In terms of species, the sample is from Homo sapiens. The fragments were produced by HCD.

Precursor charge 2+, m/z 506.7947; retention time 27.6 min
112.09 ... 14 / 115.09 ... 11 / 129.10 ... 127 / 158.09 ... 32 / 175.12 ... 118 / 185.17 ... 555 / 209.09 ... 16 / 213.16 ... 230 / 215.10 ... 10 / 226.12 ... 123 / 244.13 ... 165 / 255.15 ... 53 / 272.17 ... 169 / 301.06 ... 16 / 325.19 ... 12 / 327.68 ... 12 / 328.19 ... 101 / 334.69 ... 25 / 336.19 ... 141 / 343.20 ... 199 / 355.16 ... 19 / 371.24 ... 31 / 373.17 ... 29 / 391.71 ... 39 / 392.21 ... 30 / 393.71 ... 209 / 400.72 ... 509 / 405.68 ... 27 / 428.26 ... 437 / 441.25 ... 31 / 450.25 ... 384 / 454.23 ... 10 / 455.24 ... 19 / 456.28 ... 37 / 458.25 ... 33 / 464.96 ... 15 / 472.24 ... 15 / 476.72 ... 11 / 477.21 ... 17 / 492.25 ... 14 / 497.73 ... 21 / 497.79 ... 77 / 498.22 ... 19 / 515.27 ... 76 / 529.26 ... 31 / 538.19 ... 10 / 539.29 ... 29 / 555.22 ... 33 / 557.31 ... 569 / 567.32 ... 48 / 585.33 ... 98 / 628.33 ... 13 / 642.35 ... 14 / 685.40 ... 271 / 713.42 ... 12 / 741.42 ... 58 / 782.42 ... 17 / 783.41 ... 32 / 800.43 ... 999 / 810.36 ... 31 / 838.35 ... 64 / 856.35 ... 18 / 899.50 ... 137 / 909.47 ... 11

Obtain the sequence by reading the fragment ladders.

Precursor record: m/z 506.7947 | charge 2+ | neutral mass 1011.575 Da.

We read the y series from the C-terminus, starting from water plus a proton (19.018):
y1 175.12: +156.10 = R
y2 272.17: +97.05 = P
y3 371.24: +99.07 = V
y4 428.26: +57.02 = G
y5 557.31: +129.05 = E
y6 685.40: +128.09 = K
y7 800.43: +115.03 = D
y8 899.50: +99.07 = V
Subtracting the last y ion from MH+: 113.08 = L/I

b ladder, starting at 1.007 for a proton, read from the N-terminus:
b2 213.16: +212.15 = possibly L/I + V (order not shown)
b3 328.19: +115.03 = D
b4 456.28: +128.09 = K
b5 585.33: +129.05 = E
b6 642.35: +57.02 = G
b7 741.42: +99.07 = V
Gap from the last b ion to MH+ - H2O: 253.15 = possibly P + R (order not shown)

matched_peptide = IVDKEGVPR; calculated_mass = 1011.571 Da. Note that the steps do not separate L from I.

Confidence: very high, 99%
Labelled peaks: 175.12 [y1], 272.17 [y2], 371.24 [y3], 428.26 [y4], 557.31 [y5], 685.40 [y6], 343.20 [y6^2], 800.43 [y7], 400.72 [y7^2], 899.50 [y8], 450.25 [y8^2], 213.16 [b2], 328.19 [b3], 456.28 [b4], 585.33 [b5], 642.35 [b6], 741.42 [b7], 158.09 [y1-NH3], 255.15 [y2-NH3], 539.29 [y5-H2O], 334.69 [y6-NH3^2], 782.42 [y7-H2O], 783.41 [y7-NH3], 391.71 [y7-H2O^2], 392.21 [y7-NH3^2], 441.25 [y8-H2O^2], 567.32 [b5-H2O], 185.17 [a2], 713.42 [a7], 497.79 [prec-H2O^2], 215.10 [int VD], 244.13 [int DK], 355.16 [int DKE-H2O], 373.17 [int DKE], 472.24 [int VDKE], 112.09 [imm R-NH3]